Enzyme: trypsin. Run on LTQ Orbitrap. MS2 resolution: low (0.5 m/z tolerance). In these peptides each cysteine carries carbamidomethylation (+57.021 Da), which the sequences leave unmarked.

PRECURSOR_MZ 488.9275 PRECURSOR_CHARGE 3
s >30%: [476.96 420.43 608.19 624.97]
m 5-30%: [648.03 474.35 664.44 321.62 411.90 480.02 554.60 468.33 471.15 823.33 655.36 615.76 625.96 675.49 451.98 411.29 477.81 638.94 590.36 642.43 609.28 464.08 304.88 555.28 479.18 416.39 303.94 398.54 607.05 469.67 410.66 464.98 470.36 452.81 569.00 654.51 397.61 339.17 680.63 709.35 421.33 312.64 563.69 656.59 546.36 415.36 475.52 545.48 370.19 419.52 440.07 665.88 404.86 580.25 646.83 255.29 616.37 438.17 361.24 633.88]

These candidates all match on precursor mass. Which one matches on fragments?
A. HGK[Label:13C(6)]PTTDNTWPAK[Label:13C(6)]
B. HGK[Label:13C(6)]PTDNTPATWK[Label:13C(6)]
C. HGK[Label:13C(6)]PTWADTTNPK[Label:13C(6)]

B (HGK[Label:13C(6)]PTDNTPATWK[Label:13C(6)]). Matched b and y ions stand at 10 for A, 15 for B and 6 for C.

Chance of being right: 0.99
Ion assignments:
m/z 420.43: b8-H2O++
m/z 608.19: y5
m/z 664.44: y12++
m/z 321.62: b6++
m/z 823.33: y7
m/z 642.43: b6
m/z 609.28: y5 M+1
m/z 469.67: y8++
m/z 569.00: y10++
m/z 339.17: y2
m/z 709.35: y6
m/z 563.69: b11++
m/z 440.07: y3